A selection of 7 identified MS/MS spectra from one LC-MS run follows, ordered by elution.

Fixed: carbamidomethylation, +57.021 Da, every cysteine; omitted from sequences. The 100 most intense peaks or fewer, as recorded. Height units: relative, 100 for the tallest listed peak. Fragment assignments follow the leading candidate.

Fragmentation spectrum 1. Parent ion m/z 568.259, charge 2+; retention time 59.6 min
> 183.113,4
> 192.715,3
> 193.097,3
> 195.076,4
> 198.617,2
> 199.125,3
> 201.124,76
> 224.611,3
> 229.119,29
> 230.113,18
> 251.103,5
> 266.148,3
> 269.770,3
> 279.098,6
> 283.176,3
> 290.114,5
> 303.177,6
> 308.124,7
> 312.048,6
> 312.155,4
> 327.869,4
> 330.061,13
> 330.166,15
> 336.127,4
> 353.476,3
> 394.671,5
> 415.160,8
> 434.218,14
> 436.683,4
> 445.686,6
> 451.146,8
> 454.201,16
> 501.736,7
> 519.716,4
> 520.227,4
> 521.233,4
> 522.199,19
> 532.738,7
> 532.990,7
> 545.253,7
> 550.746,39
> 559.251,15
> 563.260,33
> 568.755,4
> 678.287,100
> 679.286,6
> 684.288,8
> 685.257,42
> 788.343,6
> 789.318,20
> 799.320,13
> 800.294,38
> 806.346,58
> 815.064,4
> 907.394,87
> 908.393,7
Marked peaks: 303.177 (y2) | 434.218 (y3) | 563.260 (y4) | 678.287 (y5) | 806.346 (y6) | 907.394 (y7) | 454.201 (y7^2) | 229.119 (b2) | 330.166 (b3) | 545.253 (y4-H2O) | 788.343 (y6-H2O) | 789.318 (y6-NH3) | 394.671 (y6-H2O^2) | 445.686 (y7-NH3^2) | 501.736 (y8-H2O^2) | 312.155 (b3-H2O) | 684.288 (b6-H2O) | 201.124 (a2) | 559.251 (precursor-H2O^2) | 230.113 (internal-TQ) | 679.286 (y5 isotope) | 908.393 (y7 isotope)
First choice: N[Deamidated]LTQDEMQR [99%]
Modified residues: deamidation on N1
Share of listed intensity explained: 65%
Bond coverage: 6 of 8
From protein: Eukaryotic translation initiation factor 3 subunit A (EIF3A, Q14152)

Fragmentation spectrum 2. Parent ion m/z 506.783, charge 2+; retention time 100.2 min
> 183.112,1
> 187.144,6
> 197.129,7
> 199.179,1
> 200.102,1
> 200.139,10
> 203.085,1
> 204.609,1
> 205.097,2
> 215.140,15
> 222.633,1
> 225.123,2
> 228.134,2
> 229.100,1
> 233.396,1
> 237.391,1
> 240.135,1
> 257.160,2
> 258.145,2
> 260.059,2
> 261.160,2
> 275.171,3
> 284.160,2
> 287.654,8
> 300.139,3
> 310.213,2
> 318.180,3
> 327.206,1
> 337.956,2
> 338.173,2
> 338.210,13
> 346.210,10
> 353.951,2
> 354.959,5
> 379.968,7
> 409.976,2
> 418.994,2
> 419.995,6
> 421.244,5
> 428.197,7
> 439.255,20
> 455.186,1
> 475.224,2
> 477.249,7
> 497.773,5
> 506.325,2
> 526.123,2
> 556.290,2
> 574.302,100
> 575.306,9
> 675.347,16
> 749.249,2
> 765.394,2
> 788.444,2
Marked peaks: 275.171 (y2) | 346.210 (y3) | 477.249 (y4) | 574.302 (y5) | 287.654 (y5^2) | 675.347 (y6) | 338.173 (y6^2) | 788.444 (y7) | 225.123 (b2) | 338.210 (b3) | 439.255 (b4) | 257.160 (y2-H2O) | 258.145 (y2-NH3) | 421.244 (b4-H2O) | 197.129 (a2) | 310.213 (a3) | 497.773 (precursor-H2O^2) | 187.144 (internal-LT-CO) | 200.102 (internal-AQ) | 203.085 (internal-MA) | 215.140 (internal-LT) | 229.100 (internal-PM) | 300.139 (internal-PMA) | 428.197 (internal-PMAQ) | 575.306 (y5 isotope)
First choice: [Gln->pyro-Glu]-QILTPMAQK [99%]
Modified residues: cyclisation to pyroglutamate on the N-terminus
Share of listed intensity explained: 78%
Bond coverage: 6 of 8
From protein: Pumilio homolog 3 (PUM3, Q15397)

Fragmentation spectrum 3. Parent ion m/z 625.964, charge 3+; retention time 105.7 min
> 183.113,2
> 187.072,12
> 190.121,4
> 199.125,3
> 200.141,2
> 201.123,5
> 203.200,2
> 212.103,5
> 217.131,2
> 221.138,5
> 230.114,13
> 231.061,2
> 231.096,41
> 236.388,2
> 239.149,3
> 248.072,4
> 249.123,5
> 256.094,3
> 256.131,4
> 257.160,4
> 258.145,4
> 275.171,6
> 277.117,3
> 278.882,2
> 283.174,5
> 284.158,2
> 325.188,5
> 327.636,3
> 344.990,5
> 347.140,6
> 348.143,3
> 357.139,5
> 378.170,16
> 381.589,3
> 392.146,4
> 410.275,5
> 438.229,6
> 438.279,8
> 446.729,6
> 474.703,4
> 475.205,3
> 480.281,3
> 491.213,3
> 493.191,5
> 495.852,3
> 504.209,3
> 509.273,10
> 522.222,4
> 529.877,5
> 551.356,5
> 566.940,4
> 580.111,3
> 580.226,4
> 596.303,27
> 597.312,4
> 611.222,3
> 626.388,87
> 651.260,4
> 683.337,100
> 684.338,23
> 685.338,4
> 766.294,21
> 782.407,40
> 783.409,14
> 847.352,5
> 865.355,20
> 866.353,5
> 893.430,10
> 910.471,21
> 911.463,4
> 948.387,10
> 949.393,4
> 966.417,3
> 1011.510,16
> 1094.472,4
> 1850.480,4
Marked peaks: 275.171 (y2) | 438.229 (y3) | 509.273 (y4) | 596.303 (y5) | 683.337 (y6) | 782.407 (y7) | 910.471 (y8) | 1011.510 (y9) | 187.072 (b2) | 522.222 (b5) | 651.260 (b6) | 766.294 (b7) | 865.355 (b8) | 966.417 (b9) | 1094.472 (b10) | 257.160 (y2-H2O) | 258.145 (y2-NH3) | 893.430 (y8-NH3) | 446.729 (y8-H2O^2) | 256.094 (b3-H2O) | 357.139 (b4-H2O) | 504.209 (b5-H2O) | 847.352 (b8-H2O) | 948.387 (b9-H2O) | 183.113 (internal-VT-H2O) | 201.123 (internal-VT) | 212.103 (internal-TQ-H2O) | 230.114 (internal-TQ) | 249.123 (internal-TF) | 277.117 (internal-FE) | 378.170 (internal-TFE) | 392.146 (internal-FED) | 491.213 (internal-FEDV) | 493.191 (internal-TFED) | 597.312 (y5 isotope) | 684.338 (y6 isotope) | 685.338 (y6 2nd isotope) | 783.409 (y7 isotope) | 866.353 (b8 isotope) | 949.393 (b9-H2O isotope)
First choice: N[Deamidated]ASTFEDVTQVSSAYQK [99%]
Modified residues: deamidation on N1
Share of listed intensity explained: 64%
Bond coverage: 12 of 16
From protein: Src substrate cortactin (CTTN, Q14247)

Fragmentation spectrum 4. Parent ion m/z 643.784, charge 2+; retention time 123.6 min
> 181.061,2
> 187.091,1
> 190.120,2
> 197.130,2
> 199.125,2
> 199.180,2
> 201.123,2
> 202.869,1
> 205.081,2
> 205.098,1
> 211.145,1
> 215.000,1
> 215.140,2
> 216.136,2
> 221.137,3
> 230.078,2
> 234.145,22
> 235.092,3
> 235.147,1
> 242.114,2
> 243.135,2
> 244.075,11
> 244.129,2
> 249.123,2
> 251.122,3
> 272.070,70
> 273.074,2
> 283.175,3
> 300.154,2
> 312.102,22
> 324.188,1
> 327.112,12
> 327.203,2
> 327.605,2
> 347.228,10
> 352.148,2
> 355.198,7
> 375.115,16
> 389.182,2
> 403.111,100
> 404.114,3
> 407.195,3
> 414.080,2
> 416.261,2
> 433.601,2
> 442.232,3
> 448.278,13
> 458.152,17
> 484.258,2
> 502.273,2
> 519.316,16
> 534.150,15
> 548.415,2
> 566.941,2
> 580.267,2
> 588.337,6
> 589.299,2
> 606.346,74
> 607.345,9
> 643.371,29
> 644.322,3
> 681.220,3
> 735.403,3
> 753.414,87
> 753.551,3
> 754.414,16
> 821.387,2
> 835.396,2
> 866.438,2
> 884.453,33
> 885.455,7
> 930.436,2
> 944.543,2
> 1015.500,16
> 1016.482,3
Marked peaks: 234.145 (y2) | 347.228 (y3) | 448.278 (y4) | 519.316 (y5) | 606.346 (y6) | 753.414 (y7) | 884.453 (y8) | 1015.500 (y9) | 272.070 (b2) | 403.111 (b3) | 534.150 (b4) | 681.220 (b5) | 216.136 (y2-H2O) | 588.337 (y6-H2O) | 735.403 (y7-H2O) | 866.438 (y8-H2O) | 244.075 (a2) | 375.115 (a3) | 197.130 (internal-TL-H2O) | 201.123 (internal-LS) | 215.140 (internal-TL) | 407.195 (internal-FSAT) | 235.147 (y2 isotope) | 273.074 (b2 isotope) | 404.114 (b3 isotope) | 607.345 (y6 isotope) | 754.414 (y7 isotope) | 885.455 (y8 isotope)
First choice: [Gln->pyro-Glu]-QCMMFSATLSK [99%]
Modified residues: cyclisation to pyroglutamate on the N-terminus
Share of listed intensity explained: 76%
Bond coverage: 8 of 10
From protein: ATP-dependent RNA helicase DDX39A (DDX39A, O00148)

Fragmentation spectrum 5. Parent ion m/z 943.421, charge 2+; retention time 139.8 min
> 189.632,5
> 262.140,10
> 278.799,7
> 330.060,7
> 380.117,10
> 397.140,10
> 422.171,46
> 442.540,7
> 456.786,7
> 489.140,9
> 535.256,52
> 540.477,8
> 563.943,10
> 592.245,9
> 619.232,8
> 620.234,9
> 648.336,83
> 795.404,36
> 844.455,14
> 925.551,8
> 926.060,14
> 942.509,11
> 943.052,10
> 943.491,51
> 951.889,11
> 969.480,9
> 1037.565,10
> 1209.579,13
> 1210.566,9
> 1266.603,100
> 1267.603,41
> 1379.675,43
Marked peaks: 262.140 (y2) | 422.171 (y3) | 535.256 (y4) | 648.336 (y5) | 795.404 (y6) | 1209.579 (y10) | 1266.603 (y11) | 1379.675 (y12) | 620.234 (b6) | 489.140 (b5-H2O) | 1267.603 (y11 isotope)
First choice: N[Deamidated]SGSCLGGDEIFLLCDK [98%]
Modified residues: deamidation on N1
Share of listed intensity explained: 65%
Bond coverage: 8 of 16
From protein: Transcription factor p65 (RELA, Q04206)

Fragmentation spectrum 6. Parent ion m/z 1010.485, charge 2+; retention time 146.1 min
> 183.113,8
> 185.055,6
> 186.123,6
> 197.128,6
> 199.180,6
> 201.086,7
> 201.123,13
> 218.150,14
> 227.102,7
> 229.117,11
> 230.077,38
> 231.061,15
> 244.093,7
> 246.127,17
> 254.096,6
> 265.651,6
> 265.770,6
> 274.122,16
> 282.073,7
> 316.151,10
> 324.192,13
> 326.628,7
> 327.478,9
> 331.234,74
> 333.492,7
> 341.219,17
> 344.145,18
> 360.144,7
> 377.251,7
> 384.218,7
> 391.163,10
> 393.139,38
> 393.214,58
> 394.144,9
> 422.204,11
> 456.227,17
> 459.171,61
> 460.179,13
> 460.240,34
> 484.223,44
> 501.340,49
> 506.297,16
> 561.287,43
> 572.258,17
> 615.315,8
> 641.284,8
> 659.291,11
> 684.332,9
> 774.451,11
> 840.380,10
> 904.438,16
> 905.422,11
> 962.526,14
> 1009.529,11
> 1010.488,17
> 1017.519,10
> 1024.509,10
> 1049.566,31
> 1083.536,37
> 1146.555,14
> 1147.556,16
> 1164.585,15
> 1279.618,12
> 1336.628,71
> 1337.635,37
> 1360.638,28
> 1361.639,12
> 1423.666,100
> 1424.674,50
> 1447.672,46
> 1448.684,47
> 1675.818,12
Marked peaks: 218.150 (y2) | 331.234 (y3) | 501.340 (y5) | 774.451 (y7) | 962.526 (y9) | 1049.566 (y10) | 1164.585 (y11) | 1279.618 (y12) | 1336.628 (y13) | 1423.666 (y14) | 905.422 (y17^2) | 324.192 (b3) | 484.223 (b4) | 684.332 (b6) | 201.123 (y2-NH3) | 1147.556 (y11-NH3) | 840.380 (y16-NH3^2) | 183.113 (a2) | 456.227 (a4) | 1010.488 (precursor^2) | 1337.635 (y13 isotope) | 1424.674 (y14 isotope)
First choice: [Gln->pyro-Glu]-QVICLSGDDSSTCIGILAK [90%]
Modified residues: cyclisation to pyroglutamate on the N-terminus
Share of listed intensity explained: 43%
Bond coverage: 13 of 18
From protein: Enhancer of mRNA-decapping protein 4 (EDC4, Q6P2E9)

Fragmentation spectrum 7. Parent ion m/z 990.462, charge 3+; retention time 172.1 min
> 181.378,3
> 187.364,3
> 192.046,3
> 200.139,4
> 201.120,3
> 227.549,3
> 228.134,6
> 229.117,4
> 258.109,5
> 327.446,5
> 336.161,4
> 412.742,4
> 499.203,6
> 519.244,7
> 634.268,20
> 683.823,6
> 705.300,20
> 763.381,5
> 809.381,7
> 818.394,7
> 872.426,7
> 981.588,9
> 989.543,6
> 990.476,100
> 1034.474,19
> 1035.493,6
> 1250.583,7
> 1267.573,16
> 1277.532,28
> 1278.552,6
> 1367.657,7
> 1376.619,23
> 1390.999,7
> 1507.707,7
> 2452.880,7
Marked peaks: 519.244 (y4) | 634.268 (y5) | 705.300 (y6) | 818.394 (y7) | 1034.474 (y9) | 1277.532 (y11) | 1376.619 (y12) | 809.381 (b7) | 1267.573 (b11) | 258.109 (b3-H2O) | 200.139 (internal-VQ-CO) | 228.134 (internal-VQ) | 229.117 (internal-VE)
First choice: STSYQELSEELVQVVENSELADEQDK [90%]
Modified residues: none
Share of listed intensity explained: 44%
Bond coverage: 9 of 25
From protein: Proton-activated chloride channel (PACC1, Q9H813)

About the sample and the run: Sample source (organism): Homo sapiens. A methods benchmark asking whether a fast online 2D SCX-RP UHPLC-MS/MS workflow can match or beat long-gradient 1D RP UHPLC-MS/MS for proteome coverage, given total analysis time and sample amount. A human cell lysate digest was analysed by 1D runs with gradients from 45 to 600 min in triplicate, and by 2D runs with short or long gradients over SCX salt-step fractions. Recorded for this sample: run type: fraction series; material: cell lysate tryptic digest; method: 2D SCX-RP UHPLC-MS/MS, long gradients; fraction: SCX 5 mM salt step. Cleavage enzyme: trypsin. MS/MS fragmentation: HCD.